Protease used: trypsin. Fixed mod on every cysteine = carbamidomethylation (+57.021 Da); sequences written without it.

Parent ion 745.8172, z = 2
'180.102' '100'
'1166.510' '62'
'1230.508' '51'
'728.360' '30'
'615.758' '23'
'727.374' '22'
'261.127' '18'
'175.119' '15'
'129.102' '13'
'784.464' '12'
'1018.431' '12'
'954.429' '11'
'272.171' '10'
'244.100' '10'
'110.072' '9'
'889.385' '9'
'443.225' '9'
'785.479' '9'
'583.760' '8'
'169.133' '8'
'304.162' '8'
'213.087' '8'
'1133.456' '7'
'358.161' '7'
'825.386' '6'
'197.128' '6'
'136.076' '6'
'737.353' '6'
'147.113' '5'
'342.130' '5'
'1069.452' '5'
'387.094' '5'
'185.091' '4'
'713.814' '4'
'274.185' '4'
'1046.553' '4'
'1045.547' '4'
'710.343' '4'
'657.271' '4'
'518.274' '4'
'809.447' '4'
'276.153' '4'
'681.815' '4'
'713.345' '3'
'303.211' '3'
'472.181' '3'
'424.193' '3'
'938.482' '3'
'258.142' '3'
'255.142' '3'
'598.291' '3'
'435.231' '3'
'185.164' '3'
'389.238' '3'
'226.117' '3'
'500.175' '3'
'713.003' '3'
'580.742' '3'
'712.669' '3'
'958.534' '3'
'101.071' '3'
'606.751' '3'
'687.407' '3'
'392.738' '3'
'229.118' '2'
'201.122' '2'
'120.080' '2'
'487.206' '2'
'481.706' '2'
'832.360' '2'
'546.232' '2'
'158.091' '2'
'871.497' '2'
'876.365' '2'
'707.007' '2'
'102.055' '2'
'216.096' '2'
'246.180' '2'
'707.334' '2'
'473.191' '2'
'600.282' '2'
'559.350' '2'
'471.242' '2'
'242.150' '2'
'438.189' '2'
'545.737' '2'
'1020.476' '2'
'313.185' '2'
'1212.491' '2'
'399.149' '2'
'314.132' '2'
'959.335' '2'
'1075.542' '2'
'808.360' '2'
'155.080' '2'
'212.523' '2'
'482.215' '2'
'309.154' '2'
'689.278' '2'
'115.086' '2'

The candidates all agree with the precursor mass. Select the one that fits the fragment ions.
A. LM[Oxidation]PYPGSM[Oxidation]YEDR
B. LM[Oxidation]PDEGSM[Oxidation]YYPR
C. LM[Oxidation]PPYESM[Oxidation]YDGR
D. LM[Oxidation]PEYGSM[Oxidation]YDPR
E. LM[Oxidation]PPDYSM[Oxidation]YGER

Answer: B
b and y ions matched to peaks: 6 for A, 12 for B, 7 for C, 7 for D and 7 for E.

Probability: 0.99
Interpreted peaks: 102.055: immonium E, 136.076: immonium Y, 158.091: y1-NH3, 175.119: y1, 197.128: b2-CH4SO, 255.142: y2-NH3, 261.127: b2, 272.171: y2, 342.130: int(PDE), 399.149: int(PDEG), 435.231: y3, 583.760: y10-CH4SO^2, 598.291: y4, 606.751: y10-H2O^2, 615.758: y10^2, 657.271: y11-CH4SO^2, 689.278: y11^2, 713.814: prec-CH4SO^2, 825.386: y7-CH4SO, 832.360: y6, 889.385: y7, 954.429: y8-CH4SO, 1018.431: y8, 1069.452: y9-CH4SO, 1133.456: y9, 1166.510: y10-CH4SO, 1212.491: y10-H2O, 1230.508: y10